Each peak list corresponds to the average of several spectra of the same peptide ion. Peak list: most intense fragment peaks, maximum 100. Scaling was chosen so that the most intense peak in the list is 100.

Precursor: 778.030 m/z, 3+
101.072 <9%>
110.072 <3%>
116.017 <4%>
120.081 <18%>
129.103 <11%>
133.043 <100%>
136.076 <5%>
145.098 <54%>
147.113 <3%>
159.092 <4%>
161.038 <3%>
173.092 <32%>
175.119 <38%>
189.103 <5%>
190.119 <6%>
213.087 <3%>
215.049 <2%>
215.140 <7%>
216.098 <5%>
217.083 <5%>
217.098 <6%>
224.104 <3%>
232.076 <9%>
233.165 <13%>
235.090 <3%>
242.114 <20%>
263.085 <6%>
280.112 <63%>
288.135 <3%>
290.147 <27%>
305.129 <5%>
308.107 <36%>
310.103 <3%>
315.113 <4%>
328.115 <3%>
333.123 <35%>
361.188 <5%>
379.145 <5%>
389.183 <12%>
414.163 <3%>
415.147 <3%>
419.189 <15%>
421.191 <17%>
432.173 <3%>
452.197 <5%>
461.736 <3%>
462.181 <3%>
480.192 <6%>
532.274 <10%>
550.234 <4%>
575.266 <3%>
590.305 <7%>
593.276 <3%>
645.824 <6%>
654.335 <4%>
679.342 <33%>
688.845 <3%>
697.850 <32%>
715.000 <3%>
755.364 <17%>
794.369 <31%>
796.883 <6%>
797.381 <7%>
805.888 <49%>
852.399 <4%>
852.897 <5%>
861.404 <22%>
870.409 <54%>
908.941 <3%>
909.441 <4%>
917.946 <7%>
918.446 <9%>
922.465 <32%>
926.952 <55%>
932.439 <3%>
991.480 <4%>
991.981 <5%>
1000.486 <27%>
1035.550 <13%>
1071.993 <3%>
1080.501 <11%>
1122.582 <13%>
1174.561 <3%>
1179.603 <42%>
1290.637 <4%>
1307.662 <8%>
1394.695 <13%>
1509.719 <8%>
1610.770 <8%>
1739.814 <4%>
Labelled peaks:
| m/z | ion |
|---|---|
| 133.043 | immonium C(cam) |
| 280.112 | internal C[Carbamidomethyl]F-CO |
| 926.952 | y16++ |
| 145.098 | a2 |
| 870.409 | y15++ |
| 805.888 | y14++ |
| 1179.603 | y10 |
| 175.119 | y1 |
| 308.107 | internal C[Carbamidomethyl]F |
| 333.123 | b3 |
| 679.342 | y5 |
| 697.850 | y12++ |
| 173.092 | b2 |
| 922.465 | y7 |
| 794.369 | y6 |
| 1000.486 | y17++ |
| 290.147 | y2 |
| 861.404 | y15-H2O++ |
| 120.081 | immonium F |
| 421.191 | internal C[Carbamidomethyl]FL |
| 755.364 | y13++ |
| 419.189 | y3 |
| 1035.550 | y8 |
| 1122.582 | y9 |
| 1394.695 | y12 |
| 1080.501 | y18++ |
| 532.274 | y4 |
| 101.072 | immonium Q |
| 918.446 | y16-NH3++ |
| 232.076 | internal AC[Carbamidomethyl] |
| 1509.719 | y13 |
| 1610.770 | y14 |
| 1307.662 | y11 |
| 917.946 | y16-H2O++ |
| 797.381 | y14-NH3++ |
| 590.305 | y10++ |
| 645.824 | y11-NH3++ |
| 796.883 | y14-H2O++ |
| 480.192 | b4 |
| 991.981 | y17-NH3++ |
| 216.098 | internal SQ |
| 452.197 | a4 |
| 217.083 | internal TD |
| 305.129 | a3 |
| 379.145 | internal AC[Carbamidomethyl]F |
| 1290.637 | y11-NH3 |
| 654.335 | y11++ |
| 991.480 | y17-H2O++ |
| 550.234 | internal C[Carbamidomethyl]FLE |
| 315.113 | b3-H2O |
| 1739.814 | y15 |
| 1071.993 | y18-NH3++ |
| 688.845 | y12-H2O++ |
| 462.181 | b4-H2O |
| 432.173 | internal TDSQ |
| 593.276 | b5 |
| 575.266 | b5-H2O |
| 461.736 | y7++ |
Assignment: TAC[Carbamidomethyl]FLETDSQGSIKDFIEDR
Probability correct: 99%
Elemental formula: C99H154N26O37S; Matched intensity: 86%; Cleavages seen: 18 of 19

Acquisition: The sample was taken from Escherichia coli. The technique used to fragment the peptides was HCD.